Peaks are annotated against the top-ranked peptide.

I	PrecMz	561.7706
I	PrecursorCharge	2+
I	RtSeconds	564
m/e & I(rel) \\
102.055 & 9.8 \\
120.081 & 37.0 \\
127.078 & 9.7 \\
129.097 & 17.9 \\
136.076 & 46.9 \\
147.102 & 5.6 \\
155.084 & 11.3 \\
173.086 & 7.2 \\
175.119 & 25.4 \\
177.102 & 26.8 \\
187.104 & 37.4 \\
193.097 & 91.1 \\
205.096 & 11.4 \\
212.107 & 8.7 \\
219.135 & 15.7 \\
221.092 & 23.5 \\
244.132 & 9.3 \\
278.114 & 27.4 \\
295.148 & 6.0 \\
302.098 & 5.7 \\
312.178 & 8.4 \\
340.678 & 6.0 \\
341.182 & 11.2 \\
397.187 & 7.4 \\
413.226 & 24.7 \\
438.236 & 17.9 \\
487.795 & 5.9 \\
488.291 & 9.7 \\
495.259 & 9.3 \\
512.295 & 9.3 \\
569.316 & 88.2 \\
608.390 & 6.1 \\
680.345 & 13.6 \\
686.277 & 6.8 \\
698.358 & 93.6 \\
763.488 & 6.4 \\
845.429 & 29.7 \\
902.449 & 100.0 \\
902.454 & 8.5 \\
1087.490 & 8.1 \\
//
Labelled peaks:
y1 +R	175.119
y2 +H	312.178
y3 +T	413.226
y4 +V	512.295
y5 +G	569.316
y6 +E	698.358
y7 +F	845.429
y8 +G	902.449
b2 +GY	221.092
b3 +G	278.114
y2-17	295.148
y6-18	680.345
y6-18^2	340.678
a2	193.097
internal-GF-28	177.102
internal-GF	205.096
immonium E	102.055
immonium F	120.081
immonium Y	136.076
Best candidate: GYGFEGVTHR [99%]
PTMs: none | Formula: C50H71N15O15 | Mass error: +1.1 ppm | Share of listed intensity explained: 75% | Bonds covered: 8 of 9 | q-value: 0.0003 | Neutral mass: 1121.527 Da | Order not shown by the fragments: G1-Y2

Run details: The digestion used trypsin.